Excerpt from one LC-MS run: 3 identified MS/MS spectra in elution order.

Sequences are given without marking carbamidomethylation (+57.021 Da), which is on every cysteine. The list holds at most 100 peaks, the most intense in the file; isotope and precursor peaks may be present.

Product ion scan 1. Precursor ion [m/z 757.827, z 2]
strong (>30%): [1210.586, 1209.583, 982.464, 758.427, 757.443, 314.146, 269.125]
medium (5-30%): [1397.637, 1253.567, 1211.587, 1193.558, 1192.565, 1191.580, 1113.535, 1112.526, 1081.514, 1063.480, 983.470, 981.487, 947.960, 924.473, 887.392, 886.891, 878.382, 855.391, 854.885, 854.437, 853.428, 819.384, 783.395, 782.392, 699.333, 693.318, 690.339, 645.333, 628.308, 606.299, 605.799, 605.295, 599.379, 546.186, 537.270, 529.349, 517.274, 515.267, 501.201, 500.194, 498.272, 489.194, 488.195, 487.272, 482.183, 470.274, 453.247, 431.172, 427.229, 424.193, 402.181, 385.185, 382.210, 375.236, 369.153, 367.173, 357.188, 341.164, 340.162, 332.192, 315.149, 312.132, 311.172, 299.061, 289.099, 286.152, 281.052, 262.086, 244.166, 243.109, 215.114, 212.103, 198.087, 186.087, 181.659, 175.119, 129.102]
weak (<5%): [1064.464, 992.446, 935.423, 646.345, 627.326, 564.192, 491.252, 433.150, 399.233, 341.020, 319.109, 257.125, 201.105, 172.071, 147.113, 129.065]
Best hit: GGM[+15.9949]GDVYEAEDTVR, fairly high
Modifications: oxidation on M3
Calculated monoisotopic mass: 1513.6355 Da
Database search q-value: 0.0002
Marked peaks: [(175.119, "y1"), (375.236, "y3"), (690.339, "y6"), (819.384, "y7"), (1081.514, "y9"), (1253.567, "y11"), (262.086, "b3"), (319.109, "b4"), (198.087, "b3-CH4SO")]

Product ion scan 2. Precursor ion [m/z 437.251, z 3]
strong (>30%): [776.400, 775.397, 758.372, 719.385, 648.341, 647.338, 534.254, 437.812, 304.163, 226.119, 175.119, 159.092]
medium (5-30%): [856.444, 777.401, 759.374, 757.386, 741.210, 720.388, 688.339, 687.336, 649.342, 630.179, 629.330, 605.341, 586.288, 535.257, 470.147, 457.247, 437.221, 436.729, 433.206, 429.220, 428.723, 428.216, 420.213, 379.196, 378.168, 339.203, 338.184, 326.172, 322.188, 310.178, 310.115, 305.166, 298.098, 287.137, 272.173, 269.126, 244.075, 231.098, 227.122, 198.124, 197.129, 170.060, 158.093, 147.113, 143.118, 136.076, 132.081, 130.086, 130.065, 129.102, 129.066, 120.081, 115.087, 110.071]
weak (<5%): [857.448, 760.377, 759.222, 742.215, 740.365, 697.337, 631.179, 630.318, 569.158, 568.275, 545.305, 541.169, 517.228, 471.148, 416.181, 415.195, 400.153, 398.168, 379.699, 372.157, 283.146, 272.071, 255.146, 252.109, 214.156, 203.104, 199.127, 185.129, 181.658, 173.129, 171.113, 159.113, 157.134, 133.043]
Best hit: AVLAVHNGYIPR, high
Modifications: none
Calculated monoisotopic mass: 1308.7303 Da
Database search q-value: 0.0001
Marked peaks: [(175.119, "y1"), (272.173, "y2"), (605.341, "y5"), (719.385, "y6"), (856.444, "y7"), (428.723, "y7²⁺"), (171.113, "b2"), (158.093, "y1-NH3"), (255.146, "y2-NH3"), (420.213, "y7-NH3²⁺"), (143.118, "a2"), (110.071, "H immonium"), (136.076, "Y immonium"), (720.388, "y6+i"), (857.448, "y7+i")]

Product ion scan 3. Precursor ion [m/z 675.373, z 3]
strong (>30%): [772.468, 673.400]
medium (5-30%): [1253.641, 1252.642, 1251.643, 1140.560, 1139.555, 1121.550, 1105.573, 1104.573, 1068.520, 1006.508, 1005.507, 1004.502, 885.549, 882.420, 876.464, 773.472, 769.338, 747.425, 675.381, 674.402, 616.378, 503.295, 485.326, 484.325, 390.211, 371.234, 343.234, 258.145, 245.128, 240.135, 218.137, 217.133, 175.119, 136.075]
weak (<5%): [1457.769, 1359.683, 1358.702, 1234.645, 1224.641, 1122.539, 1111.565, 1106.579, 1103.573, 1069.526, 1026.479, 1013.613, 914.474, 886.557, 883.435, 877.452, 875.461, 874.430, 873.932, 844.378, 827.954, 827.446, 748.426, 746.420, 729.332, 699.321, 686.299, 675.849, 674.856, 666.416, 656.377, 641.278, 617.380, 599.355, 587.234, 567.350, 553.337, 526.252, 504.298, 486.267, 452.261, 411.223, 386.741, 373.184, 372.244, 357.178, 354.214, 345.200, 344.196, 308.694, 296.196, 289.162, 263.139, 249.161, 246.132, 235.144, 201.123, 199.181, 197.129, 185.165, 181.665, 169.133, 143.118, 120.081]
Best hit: ISGLPVVDDDGALVGIITNR, high
Modifications: none
Calculated monoisotopic mass: 2023.0950 Da
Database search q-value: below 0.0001
Marked peaks: [(175.119, "y1"), (289.162, "y2"), (390.211, "y3"), (503.295, "y4"), (616.378, "y5"), (308.694, "y5²⁺"), (673.400, "y6"), (772.468, "y7"), (386.741, "y7²⁺"), (885.549, "y8"), (1013.613, "y10"), (1358.702, "y13"), (1457.769, "y14"), (827.446, "y16²⁺"), (201.123, "b2"), (258.145, "b3"), (371.234, "b4"), (567.350, "b6"), (666.416, "b7"), (1068.520, "b11"), (1139.555, "b12"), (1252.642, "b13"), (373.184, "y3-NH3"), (486.267, "y4-NH3"), (599.355, "y5-NH3"), (656.377, "y6-NH3"), (240.135, "b3-H2O"), (1121.550, "b12-H2O"), (1234.645, "b13-H2O"), (343.234, "a4"), (1111.565, "a12"), (1224.641, "a13"), (169.133, "int PV-CO"), (197.129, "int PV"), (296.196, "int PVV"), (357.178, "int DGAL"), (411.223, "int PVVD"), (526.252, "int PVVDD"), (641.278, "int PVVDDD"), (504.298, "y4+i"), (617.380, "y5+i"), (674.402, "y6+i"), (773.472, "y7+i"), (827.954, "y16²⁺+i"), (886.557, "y8+i"), (1069.526, "b11+i"), (1140.560, "b12+i"), (1253.641, "b13+i")]

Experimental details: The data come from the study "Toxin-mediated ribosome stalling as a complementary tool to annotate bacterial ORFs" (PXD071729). Sample from Mycobacterium tuberculosis H37Rv. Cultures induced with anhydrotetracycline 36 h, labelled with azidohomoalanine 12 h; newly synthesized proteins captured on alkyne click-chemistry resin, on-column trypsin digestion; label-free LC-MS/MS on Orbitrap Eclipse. enzyme=trypsin. Which instrument? Orbitrap Eclipse.